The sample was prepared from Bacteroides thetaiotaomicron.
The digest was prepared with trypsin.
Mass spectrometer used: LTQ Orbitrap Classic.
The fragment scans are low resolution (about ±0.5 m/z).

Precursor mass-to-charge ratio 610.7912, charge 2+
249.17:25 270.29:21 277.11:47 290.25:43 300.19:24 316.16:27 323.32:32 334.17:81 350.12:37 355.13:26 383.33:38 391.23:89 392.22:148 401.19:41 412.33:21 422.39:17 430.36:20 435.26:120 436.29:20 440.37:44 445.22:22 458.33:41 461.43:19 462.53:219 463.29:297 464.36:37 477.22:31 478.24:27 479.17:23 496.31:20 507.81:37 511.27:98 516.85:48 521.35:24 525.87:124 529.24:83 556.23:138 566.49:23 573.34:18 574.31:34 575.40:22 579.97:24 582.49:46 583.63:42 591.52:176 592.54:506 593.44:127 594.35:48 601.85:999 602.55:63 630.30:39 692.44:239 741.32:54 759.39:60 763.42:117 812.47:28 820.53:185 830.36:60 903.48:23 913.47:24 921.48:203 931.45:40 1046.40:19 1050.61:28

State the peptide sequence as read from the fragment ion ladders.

The precursor appears at m/z 610.7912 with charge 2+; its neutral mass is 1219.568 Da.

y fragments, read from the C-terminus, starting with one water and one proton (19.018):
y2 290.25: +271.23 = a gap that may be D + R (this step gives no order)
y3 391.23: +100.98 = T
y4 462.53: +71.30 = A
y5 591.52: +128.99 = E
y6 692.44: +100.92 = T
y7 763.42: +70.98 = A
y8 820.53: +57.11 = G
y9 921.48: +100.95 = T
y10 1050.61: +129.13 = E
Interval from the last y ion to the full peptide (MH+): 169.97 = a gap that may be A + V, or G + L/I (this step gives no order)

We read the b series from the N-terminus, starting from a proton (1.007):
b(n) 300.19: +299.18 = a gap that may be L/I + W (this step gives no order)
b(n) 401.19: +101.00 = T
b(n) 458.33: +57.14 = G
b(n) 529.24: +70.91 = A
b(n) 630.30: +101.06 = T
b(n) 759.39: +129.09 = E
b(n) 830.36: +70.97 = A
b(n) 931.45: +101.09 = T
b(n) 1046.40: +114.95 = D
Interval from the last b ion to the full peptide (MH+ less H2O): 156.16 = R

What the steps support is [169.97 Da]ETGATEATDR; they leave the rest open.

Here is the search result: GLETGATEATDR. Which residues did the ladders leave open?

169.97: GL, 170.106 by calculation
The whole peptide comes to 1219.568 Da, against 1219.568 measured.

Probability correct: 99%
Labelled peaks:
- y2, 290.25
- b3, 300.19
- b4-H2O, 383.33
- y3, 391.23
- b4, 401.19
- a5, 430.36
- b5-H2O, 440.37
- y4-NH3, 445.22
- b5, 458.33
- y4, 462.53
- b6-H2O, 511.27
- y10^2, 525.87
- b6, 529.24
- y5-H2O, 573.34
- y5-NH3, 574.31
- y5, 591.52
- precursor-H2O^2, 601.85
- b7, 630.30
- y6, 692.44
- b8-H2O, 741.32
- b8, 759.39
- y7, 763.42
- b9-H2O, 812.47
- y8, 820.53
- b9, 830.36
- b10-H2O, 913.47
- y9, 921.48
- b10, 931.45
- b11, 1046.40
- y10, 1050.61